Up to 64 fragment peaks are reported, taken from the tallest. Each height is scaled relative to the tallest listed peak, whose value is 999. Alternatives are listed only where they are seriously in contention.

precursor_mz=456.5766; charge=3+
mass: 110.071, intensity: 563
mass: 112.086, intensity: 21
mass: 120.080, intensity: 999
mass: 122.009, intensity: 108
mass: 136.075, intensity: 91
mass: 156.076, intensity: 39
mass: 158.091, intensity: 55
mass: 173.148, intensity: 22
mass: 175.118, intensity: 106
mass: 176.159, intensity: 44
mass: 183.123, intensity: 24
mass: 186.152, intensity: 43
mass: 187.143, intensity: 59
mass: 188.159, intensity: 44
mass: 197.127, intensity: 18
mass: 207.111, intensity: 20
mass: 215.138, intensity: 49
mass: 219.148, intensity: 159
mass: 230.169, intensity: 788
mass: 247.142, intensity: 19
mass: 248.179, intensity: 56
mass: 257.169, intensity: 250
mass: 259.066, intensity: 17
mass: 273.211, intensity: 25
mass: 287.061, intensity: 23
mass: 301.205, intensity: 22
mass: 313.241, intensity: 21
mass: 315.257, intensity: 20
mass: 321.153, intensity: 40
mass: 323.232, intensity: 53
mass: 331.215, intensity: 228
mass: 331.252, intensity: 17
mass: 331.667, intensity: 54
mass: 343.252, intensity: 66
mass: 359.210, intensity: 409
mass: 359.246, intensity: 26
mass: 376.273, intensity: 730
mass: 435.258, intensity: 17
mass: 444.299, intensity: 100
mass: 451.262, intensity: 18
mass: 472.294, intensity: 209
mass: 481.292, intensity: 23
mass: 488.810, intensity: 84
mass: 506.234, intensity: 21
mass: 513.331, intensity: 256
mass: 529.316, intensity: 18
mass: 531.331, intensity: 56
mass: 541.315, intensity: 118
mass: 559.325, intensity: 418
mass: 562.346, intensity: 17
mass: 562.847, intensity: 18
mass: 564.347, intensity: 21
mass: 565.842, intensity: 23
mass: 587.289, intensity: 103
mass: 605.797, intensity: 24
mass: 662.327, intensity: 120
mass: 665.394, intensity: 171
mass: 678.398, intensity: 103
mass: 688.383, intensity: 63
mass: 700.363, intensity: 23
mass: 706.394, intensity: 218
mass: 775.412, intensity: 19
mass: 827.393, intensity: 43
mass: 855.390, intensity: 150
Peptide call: (+229.16)-EISFC(+45.99)HK(+229.16)
Match confidence: 0.99
Modified residues: a TMT 6/10/11-plex tag on the N-terminus, methylthio (MMTS) blocking on C5 and a TMT 6/10/11-plex tag on K7
Precursor error: -4.6 ppm
Backbone bonds with an ion: 6 of 6
Precursor neutral mass: 1366.708 Da
Assignments: 120.08 = F immonium, 230.17 = tag ion, 376.27 = y1, 110.07 = H immonium, 559.33 = b3, 359.21 = b1, 513.33 = y2, 257.17 = y2(2+), 331.22 = a1, 706.39 = b4, 472.29 = b2, 855.39 = b5, 662.33 = y3, 541.32 = b3-H2O, 678.40 = a4, 444.30 = a2, 688.38 = b4-H2O, 531.33 = a3, 331.67 = y3(2+), 827.39 = a5, 359.25 = y1-NH3, 287.06 = int. C(+45.99)H, 259.07 = int. C(+45.99)H-CO

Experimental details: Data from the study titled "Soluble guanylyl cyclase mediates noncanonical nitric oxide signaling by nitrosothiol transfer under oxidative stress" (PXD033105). Species listed for the study: Mus musculus and Rattus norvegicus. The digest was prepared with trypsin. Spectrometer: Q Exactive HF.